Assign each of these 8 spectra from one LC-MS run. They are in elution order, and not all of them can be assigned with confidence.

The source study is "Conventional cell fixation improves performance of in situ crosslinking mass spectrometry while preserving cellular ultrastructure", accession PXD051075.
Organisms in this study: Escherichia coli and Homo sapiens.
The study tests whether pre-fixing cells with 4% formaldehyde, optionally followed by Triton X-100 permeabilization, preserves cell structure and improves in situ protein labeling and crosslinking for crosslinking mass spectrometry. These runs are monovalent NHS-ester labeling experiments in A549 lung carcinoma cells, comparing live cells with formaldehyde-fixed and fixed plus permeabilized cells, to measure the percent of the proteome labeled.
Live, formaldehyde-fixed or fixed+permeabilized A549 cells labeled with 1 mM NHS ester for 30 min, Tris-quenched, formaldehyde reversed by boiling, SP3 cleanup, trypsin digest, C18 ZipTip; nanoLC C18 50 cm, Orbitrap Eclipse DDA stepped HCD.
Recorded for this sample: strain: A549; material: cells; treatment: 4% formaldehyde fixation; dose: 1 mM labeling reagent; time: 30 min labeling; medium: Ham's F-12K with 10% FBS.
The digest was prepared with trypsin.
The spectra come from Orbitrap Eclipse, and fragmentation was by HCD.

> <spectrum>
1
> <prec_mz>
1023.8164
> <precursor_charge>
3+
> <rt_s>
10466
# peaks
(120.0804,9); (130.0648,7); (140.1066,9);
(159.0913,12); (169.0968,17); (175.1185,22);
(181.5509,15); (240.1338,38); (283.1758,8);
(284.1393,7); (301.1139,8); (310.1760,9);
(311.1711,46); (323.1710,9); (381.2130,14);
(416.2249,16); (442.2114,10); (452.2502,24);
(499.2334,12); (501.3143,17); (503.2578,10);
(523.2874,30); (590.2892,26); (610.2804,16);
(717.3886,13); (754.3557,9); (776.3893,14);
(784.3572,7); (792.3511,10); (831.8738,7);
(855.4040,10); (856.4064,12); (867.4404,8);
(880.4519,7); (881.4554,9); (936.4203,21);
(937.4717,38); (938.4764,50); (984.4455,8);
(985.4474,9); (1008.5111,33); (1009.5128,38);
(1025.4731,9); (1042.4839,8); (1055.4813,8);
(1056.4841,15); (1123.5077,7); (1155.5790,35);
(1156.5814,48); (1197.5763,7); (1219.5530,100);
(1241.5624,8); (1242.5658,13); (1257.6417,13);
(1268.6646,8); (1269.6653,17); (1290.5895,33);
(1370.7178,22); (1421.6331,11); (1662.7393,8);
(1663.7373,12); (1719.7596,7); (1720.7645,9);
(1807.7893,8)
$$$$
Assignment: AEPPQC(+57.02)TSLAWSADGQTLFAGYTDNLVR as its M+1 isotope
Estimated probability: 80%
Close rivals: AEPPQC(+57.02)TSLAWSADGQ(+0.98)TLFAGYTDNLVR, 10%
Precursor neutral mass: 3068.427 Da (M+1 peak)
Fragment annotation (top candidate): 120.0804: imm(F), 159.0913: imm(W), 175.1185: y1, 501.3143: y4, 717.3886: y6, 880.4519: y7, 881.4554: y7 isotope, 937.4717: y8, 938.4764: y8 isotope, 984.4455: b9, 985.4474: b9 isotope, 1008.5111: y9, 1009.5128: y9 isotope, 1055.4813: b10, 1056.4841: b10 isotope, 1155.5790: y10, 1156.5814: y10 isotope, 1241.5624: b11, 1242.5658: b11 isotope, 1268.6646: y11, 1269.6653: y11 isotope

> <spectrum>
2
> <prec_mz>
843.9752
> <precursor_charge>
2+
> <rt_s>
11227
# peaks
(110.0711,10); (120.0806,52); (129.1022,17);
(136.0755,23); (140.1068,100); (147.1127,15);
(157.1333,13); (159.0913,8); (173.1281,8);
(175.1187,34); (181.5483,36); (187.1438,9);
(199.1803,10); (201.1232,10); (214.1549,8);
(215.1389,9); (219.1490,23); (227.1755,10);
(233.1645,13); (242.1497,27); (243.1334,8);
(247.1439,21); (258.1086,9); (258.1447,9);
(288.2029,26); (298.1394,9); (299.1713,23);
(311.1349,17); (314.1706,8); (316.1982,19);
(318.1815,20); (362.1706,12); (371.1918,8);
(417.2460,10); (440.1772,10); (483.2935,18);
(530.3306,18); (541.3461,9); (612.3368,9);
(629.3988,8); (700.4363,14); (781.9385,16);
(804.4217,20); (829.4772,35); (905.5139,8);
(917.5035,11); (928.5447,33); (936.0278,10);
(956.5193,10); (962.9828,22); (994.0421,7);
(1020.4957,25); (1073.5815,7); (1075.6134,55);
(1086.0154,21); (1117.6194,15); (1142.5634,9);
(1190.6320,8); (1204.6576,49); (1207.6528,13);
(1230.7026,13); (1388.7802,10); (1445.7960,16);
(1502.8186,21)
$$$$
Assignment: K(+56.03)GGK(+56.03)EFVEAVLELR
Estimated probability: 85%
Close rivals: (+56.03)-KGGK(+56.03)EFVEAVLELR, 5%
Localization is not certain.
Matched intensity: 48% | Precursor neutral mass: 1685.936 Da
Fragment annotation (top candidate): 120.0806: imm(F), 157.1333: a1, 175.1187: y1, 214.1549: a2, 215.1389: internal LE-CO, 219.1490: internal FV-CO, 242.1497: b2, 243.1334: internal LE, 247.1439: internal FV, 288.2029: y2, 299.1713: b3, 314.1706: internal K(+56.03)E, 371.1918: internal GK(+56.03)E, 417.2460: y3, 483.2935: b4, 530.3306: y4, 612.3368: b5, 629.3988: y5, 700.4363: y6, 829.4772: y7, 928.5447: y8, 1075.6134: y9, 1204.6576: y10, 1388.7802: y11, 1445.7960: y12, 1502.8186: y13

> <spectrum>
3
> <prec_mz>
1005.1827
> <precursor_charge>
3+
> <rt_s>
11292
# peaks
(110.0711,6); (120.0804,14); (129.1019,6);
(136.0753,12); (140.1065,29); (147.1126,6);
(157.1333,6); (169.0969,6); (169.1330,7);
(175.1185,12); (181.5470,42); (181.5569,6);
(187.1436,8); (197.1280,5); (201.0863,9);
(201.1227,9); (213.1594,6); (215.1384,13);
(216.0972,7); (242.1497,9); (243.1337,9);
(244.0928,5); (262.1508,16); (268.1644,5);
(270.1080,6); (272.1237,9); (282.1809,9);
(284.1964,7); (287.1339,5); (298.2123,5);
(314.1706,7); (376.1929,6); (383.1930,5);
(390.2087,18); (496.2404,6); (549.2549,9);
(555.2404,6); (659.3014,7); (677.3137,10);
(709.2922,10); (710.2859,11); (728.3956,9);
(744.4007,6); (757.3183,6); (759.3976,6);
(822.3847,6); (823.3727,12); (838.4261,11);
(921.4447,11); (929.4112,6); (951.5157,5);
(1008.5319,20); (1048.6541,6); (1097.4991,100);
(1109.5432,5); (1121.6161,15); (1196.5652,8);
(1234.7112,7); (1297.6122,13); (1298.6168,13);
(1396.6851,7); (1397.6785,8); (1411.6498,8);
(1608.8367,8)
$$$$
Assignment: EIAEAYLGK(+56.03)TVTNAVVTVPAYFNDSQR as its M+1 isotope
Estimated probability: 40%
Close rivals: other, 60%
Precursor neutral mass: 3012.526 Da (M+1 peak)
Fragment annotation: 120.0804: imm(F), 136.0753: imm(Y), 175.1185: y1, 215.1384: a2, 243.1337: b2, 268.1644: internal VPA, 272.1237: internal AEA, 287.1339: internal TNA, 314.1706: b3, 390.2087: y3, 496.2404: b5-H2O, 549.2549: y9++, 659.3014: b6-H2O, 677.3137: b6, 759.3976: b14++, 929.4112: y7, 1097.4991: y9, 1196.5652: y10, 1297.6122: y11, 1298.6168: y11 isotope, 1396.6851: y12, 1397.6785: y12 isotope

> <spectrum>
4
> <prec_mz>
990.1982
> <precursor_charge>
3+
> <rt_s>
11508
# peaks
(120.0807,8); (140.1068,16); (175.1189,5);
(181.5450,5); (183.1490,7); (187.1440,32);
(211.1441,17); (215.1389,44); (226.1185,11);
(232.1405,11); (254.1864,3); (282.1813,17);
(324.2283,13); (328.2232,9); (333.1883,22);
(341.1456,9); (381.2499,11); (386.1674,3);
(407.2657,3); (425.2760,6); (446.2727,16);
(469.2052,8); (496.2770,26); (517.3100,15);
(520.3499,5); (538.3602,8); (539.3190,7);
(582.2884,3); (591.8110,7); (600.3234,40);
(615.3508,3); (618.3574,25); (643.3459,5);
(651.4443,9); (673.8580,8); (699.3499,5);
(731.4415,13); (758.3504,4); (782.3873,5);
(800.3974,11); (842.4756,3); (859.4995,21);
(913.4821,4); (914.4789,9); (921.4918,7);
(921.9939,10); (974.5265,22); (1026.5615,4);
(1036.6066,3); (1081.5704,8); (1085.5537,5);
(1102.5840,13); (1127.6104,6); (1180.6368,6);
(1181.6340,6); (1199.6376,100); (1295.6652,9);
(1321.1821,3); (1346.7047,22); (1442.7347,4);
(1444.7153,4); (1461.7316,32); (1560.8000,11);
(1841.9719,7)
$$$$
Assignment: TIIPLISQC(+57.02)TPK(+56.03)VDFPQDQLTALTGR
Estimated probability: 90%
Close rivals: n/a
Matched intensity: 89% | Precursor neutral mass: 2967.573 Da
Fragment annotation: 120.0807: imm(F), 175.1189: y1, 183.1490: internal IP-CO, 187.1440: a2, 211.1441: internal IP, 215.1389: b2, 226.1185: internal PQ, 232.1405: y2, 254.1864: internal PK(+56.03)-CO, 282.1813: internal PK(+56.03), 324.2283: internal IIP, 328.2232: b3, 333.1883: y3, 341.1456: internal PQD, 381.2499: internal PK(+56.03)V, 407.2657: b4-H2O, 425.2760: b4, 446.2727: y4, 469.2052: internal PQDQ, 496.2770: internal PK(+56.03)VD, 517.3100: y5, 520.3499: b5-H2O, 538.3602: b5, 539.3190: internal PLISQ, 582.2884: internal PQDQL, 591.8110: y11-NH3++, 600.3234: y11++, 618.3574: y6, 643.3459: internal PK(+56.03)VDF, 651.4443: b6, 673.8580: y12++, 699.3499: internal PLISQC(+57.02), 731.4415: y7, 842.4756: y8-NH3, 859.4995: y8, 921.4918: y16++, 921.9939: y16++ isotope, 974.5265: y9, 1026.5615: b9, 1085.5537: y10-NH3, 1102.5840: y10, 1127.6104: b10, 1181.6340: y11-H2O, 1199.6376: y11, 1321.1821: y23++, 1346.7047: y12, 1444.7153: y13-NH3, 1461.7316: y13, 1560.8000: y14, 1841.9719: y16

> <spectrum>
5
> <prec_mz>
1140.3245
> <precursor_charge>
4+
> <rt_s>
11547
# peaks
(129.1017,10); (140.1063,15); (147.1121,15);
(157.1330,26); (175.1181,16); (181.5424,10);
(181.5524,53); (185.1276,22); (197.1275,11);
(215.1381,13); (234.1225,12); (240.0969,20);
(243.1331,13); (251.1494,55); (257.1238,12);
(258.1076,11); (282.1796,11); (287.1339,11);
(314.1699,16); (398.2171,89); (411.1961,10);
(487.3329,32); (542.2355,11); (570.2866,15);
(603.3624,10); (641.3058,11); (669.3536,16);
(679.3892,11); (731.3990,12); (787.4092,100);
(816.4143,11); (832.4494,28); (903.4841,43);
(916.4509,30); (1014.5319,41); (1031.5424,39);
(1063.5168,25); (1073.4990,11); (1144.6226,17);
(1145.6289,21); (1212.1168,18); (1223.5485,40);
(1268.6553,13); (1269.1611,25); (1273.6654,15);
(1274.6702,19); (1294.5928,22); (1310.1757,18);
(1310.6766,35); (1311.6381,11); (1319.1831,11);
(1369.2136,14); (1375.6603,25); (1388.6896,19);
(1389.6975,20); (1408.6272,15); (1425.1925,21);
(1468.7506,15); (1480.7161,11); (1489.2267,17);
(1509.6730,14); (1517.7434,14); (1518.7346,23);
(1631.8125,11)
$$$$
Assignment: no confident match
Precursor neutral mass: 4557.269 Da

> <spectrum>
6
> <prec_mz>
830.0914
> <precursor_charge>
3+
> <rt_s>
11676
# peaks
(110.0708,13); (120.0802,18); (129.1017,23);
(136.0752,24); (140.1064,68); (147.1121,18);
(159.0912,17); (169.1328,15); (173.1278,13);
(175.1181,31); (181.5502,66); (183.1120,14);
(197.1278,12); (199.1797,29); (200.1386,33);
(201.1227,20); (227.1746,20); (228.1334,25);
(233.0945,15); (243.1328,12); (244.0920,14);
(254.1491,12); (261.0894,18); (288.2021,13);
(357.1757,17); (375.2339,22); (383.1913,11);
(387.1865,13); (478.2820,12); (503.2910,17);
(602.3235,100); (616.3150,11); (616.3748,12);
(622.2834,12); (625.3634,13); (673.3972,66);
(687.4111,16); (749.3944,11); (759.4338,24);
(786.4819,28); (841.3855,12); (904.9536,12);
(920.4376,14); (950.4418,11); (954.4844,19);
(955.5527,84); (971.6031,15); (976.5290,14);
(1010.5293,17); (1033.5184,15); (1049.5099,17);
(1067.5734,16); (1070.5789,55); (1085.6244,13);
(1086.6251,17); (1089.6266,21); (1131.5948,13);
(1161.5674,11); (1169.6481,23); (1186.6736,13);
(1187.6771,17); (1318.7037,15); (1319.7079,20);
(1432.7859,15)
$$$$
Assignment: QDLPNAMAISEMTDK(+56.03)LGLQSLR as its M+1 isotope
Estimated probability: 90%
Close rivals: n/a
Matched intensity: 23% | Precursor neutral mass: 2487.252 Da (M+1 peak)
Fragment annotation: 175.1181: y1, 244.0920: b2, 288.2021: y2, 357.1757: b3, 375.2339: y3, 503.2910: y4, 616.3748: y5, 622.2834: b6-NH3, 673.3972: y6, 786.4819: y7, 841.3855: b8, 1085.6244: y9, 1086.6251: y9 isotope, 1169.6481: y10-NH3, 1186.6736: y10, 1187.6771: y10 isotope

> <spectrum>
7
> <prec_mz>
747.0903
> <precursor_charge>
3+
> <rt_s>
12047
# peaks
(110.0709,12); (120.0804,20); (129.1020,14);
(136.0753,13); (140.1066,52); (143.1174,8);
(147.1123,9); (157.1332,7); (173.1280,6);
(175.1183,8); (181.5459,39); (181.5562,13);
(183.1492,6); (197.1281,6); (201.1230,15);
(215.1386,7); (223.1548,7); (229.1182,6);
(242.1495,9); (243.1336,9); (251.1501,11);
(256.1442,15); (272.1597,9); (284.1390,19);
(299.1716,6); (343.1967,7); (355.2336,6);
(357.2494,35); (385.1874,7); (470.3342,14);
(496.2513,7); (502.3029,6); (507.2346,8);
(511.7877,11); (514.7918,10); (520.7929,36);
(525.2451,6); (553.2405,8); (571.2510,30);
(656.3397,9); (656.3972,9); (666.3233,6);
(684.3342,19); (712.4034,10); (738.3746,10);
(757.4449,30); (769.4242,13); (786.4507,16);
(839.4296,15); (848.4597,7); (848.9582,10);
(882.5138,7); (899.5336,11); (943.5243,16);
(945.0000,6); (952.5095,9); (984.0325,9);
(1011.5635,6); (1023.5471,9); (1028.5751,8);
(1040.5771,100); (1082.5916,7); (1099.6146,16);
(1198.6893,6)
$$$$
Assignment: GLFK(+56.03)NLGIEAVPWTADIPLK as its M+1 isotope
Estimated probability: 90%
Close rivals: n/a
Matched intensity: 64% | Precursor neutral mass: 2238.249 Da (M+1 peak)
Fragment annotation: 120.0804: imm(F), 129.1020: y1-H2O, 143.1174: a2, 147.1123: y1, 197.1281: internal VP, 201.1230: internal DI-CO, 215.1386: internal IE-CO, 229.1182: internal DI, 243.1336: internal IE, 256.1442: internal PW-CO, 284.1390: internal PW, 299.1716: internal K(+56.03)N, 357.2494: y3, 385.1874: internal PWT, 470.3342: y4, 502.3029: b4, 511.7877: y9-H2O++, 514.7918: b9++, 520.7929: y9++, 571.2510: internal PWTAD, 656.3972: y6, 684.3342: internal PWTADI, 712.4034: b6-NH3, 757.4449: y7, 769.4242: b7-NH3, 786.4507: b7, 882.5138: b8-NH3, 899.5336: b8, 943.5243: y8, 1023.5471: y9-NH3, 1028.5751: b9, 1040.5771: y9, 1082.5916: b10-NH3, 1099.6146: b10, 1198.6893: b11

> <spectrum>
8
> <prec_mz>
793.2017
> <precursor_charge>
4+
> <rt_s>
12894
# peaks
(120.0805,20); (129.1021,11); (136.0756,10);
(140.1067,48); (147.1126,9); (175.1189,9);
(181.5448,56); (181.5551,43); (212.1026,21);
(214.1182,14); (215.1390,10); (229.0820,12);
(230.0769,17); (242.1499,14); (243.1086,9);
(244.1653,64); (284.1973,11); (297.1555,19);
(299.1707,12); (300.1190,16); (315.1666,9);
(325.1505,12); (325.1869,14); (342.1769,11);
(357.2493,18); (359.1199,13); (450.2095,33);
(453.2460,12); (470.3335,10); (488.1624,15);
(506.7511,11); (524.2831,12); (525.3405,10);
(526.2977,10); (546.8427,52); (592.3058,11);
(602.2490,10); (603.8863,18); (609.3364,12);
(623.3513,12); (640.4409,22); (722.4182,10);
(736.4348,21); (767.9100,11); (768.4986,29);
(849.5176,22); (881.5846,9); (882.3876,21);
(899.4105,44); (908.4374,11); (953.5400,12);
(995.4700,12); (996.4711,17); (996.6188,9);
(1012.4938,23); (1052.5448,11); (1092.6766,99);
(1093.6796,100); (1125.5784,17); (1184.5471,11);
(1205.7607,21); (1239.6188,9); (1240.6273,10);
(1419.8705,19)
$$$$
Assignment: NDEELNK(+56.03)LLGGVTIAQGGVLPNIQAVLLPK
Estimated probability: 90%
Close rivals: n/a
Matched intensity: 65% | Precursor neutral mass: 3168.778 Da
Fragment annotation: 129.1021: y1-H2O, 147.1126: y1, 212.1026: internal PN, 214.1182: internal GGV, 215.1390: internal TI, 230.0769: b2, 242.1499: internal IQ, 243.1086: internal QGG, 244.1653: y2, 284.1973: internal LLG, 299.1707: internal NK(+56.03), 315.1666: internal GGVT, 325.1869: internal LPN, 342.1769: internal QGGV, 357.2493: y3, 359.1199: b3, 450.2095: b7++, 453.2460: internal PNIQ, 470.3335: y4, 488.1624: b4, 506.7511: b8++, 524.2831: internal PNIQA, 525.3405: internal LNK(+56.03)L, 546.8427: y10++, 623.3513: internal PNIQAV, 640.4409: y6, 767.9100: b14-H2O++, 768.4986: y7, 881.5846: y8, 882.3876: b7-NH3, 899.4105: b7, 995.4700: b8-NH3, 1012.4938: b8, 1092.6766: y10, 1093.6796: y10 isotope, 1125.5784: b9, 1205.7607: y11, 1239.6188: b11, 1240.6273: b11 isotope